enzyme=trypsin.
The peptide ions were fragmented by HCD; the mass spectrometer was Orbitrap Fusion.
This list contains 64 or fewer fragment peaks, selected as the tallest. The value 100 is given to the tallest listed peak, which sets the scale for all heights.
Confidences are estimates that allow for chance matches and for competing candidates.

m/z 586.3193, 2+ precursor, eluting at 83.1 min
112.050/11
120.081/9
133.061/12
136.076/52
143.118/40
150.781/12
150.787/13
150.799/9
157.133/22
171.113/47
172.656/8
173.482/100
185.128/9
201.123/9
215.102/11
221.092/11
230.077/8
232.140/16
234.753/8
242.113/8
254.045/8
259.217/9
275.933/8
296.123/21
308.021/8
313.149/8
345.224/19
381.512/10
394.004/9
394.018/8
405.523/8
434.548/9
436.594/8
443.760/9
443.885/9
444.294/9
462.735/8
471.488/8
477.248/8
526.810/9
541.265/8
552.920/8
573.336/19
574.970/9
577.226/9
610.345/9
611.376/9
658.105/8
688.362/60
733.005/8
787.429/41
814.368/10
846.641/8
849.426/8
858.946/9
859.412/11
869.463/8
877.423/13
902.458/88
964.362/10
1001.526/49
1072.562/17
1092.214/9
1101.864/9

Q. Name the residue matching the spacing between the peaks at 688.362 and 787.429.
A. Difference 99.067, in line with valine (V) (residue mass 99.068).

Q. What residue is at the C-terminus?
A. Arginine, written R.

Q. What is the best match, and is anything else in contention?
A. VAVDVDEVLGR
Estimated confidence: near certain, 99%

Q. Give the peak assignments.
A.
143.118	a2
171.113	b2
232.140	y2
345.224	y3
444.294	y4
573.336	y5
688.362	y6
787.429	y7
902.458	y8
1001.526	y9
1072.562	y10

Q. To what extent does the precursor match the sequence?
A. The calculated value is m/z 586.3195, and the resulting error is -0.3 ppm.

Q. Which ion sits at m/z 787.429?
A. Peak m/z 787.429 -> y7: the last 7 residues (VDEVLGR), charge 1+.

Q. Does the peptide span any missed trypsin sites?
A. None present.